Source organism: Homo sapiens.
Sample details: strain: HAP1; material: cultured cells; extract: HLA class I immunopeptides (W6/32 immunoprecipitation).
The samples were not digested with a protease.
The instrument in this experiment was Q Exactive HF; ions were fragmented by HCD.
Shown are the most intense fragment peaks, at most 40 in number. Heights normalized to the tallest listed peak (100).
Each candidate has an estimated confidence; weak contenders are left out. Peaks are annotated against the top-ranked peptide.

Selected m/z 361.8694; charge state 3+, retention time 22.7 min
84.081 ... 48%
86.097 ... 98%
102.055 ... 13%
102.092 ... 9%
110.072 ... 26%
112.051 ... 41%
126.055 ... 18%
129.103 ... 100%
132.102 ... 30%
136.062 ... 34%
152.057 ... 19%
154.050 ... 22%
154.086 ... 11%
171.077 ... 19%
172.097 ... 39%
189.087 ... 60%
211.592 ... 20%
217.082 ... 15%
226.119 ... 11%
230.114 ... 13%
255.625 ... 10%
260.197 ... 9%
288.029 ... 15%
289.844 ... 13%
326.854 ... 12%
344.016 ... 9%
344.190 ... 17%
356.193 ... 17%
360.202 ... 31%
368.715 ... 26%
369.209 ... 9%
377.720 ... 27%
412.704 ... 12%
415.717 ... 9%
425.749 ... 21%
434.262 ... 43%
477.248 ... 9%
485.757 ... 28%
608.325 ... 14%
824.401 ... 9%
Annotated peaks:
mz,ion
132.102,y1 +L
260.197,y2 +K
434.262,y7²⁺
289.844,y7³⁺
217.082,b2 +SE
255.625,b4²⁺ +HR
824.401,b7 +LSN
412.704,b7²⁺
425.749,y7-NH3²⁺
189.087,a2
356.193,parent-NH3³⁺
84.081,immonium K-NH3
86.097,immonium L/I
102.055,immonium E
110.072,immonium H
Possible peptides: {"SEHRLSNKL": "99%"}
Mods: none | Theoretical neutral mass: 1082.5833 Da | Error: +2.9 ppm | Bond coverage: 4 of 8 | From protein: Prostate tumor-overexpressed gene 1 protein (PTOV1, Q86YD1) | Protein positions: 84-92